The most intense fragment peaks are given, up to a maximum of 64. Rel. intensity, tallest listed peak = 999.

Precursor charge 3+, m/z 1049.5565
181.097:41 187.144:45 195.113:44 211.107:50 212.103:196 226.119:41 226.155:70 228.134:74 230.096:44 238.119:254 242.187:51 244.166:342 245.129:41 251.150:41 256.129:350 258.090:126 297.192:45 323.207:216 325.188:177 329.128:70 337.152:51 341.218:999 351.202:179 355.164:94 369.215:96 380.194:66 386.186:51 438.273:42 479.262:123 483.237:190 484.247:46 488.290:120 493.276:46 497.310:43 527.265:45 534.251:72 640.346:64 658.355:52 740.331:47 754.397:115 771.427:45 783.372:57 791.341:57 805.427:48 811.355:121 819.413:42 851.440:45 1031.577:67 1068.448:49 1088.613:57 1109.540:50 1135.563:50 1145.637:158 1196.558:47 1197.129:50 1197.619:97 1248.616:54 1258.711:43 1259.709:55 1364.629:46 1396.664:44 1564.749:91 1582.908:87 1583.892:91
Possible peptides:
1. GPTIKPC(cam)PPC(cam)KC(cam)PAPNLLGGPSVFIFPPK | 99%
Mods: carbamidomethylation on C7, carbamidomethylation on C10 and carbamidomethylation on C12
Theoretical neutral mass: 3145.6279 Da
Order not fixed by the main ion series: G1-T3, P6-C7, P9-C12, P13-A14, P15-L17, P21-I25, P28-K29
Matched peaks: internal-PP 195.113; internal-PN 212.103; y2-H2O 226.155; a3 228.134; internal-PC(cam)-CO 230.096; b3-H2O 238.119; internal-IK 242.187; y2 244.166; internal-FP 245.129; b3 256.129; internal-PC(cam) 258.090; y3-H2O 323.207; internal-PNL 325.188; internal-C(cam)PA 329.128; y3 341.218; b4-H2O 351.202; b4 369.215; internal-PAPN 380.194; internal-KPC(cam) 386.186; internal-PNLL 438.273; internal-KPC(cam)P 483.237; y4 488.290; internal-PAPNL 493.276; b5 497.310; b7 754.397; b8 851.440; y9 1031.577; y10 1088.613; y11 1145.637; y22++ 1197.129; y12 1258.711; y12 isotope 1259.709; b12 1396.664; b14 1564.749; y15 1582.908

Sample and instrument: Proteins were digested with trypsin. Setup: Q Exactive, HCD.